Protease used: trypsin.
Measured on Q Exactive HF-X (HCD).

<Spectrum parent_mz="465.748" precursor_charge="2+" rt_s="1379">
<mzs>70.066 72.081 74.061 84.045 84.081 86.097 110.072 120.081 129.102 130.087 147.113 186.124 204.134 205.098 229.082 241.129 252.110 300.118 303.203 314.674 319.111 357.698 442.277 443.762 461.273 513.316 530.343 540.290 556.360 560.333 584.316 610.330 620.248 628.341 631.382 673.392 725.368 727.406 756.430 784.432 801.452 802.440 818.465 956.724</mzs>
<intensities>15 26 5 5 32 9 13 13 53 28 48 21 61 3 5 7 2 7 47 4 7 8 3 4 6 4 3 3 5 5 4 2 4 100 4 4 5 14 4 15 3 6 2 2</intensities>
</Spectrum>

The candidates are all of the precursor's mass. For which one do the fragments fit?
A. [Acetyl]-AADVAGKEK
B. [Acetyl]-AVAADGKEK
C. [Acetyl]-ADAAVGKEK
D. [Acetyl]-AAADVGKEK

Answer: C

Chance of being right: 90%
Fragment matches: y1 = 147.113; y4 = 461.273; y5 = 560.333; y6 = 631.382; b2 = 229.082; b3 = 300.118; y1-H2O = 129.102; y1-NH3 = 130.087; immonium V = 72.081; immonium E-H2O = 84.045; immonium K-NH3 = 84.081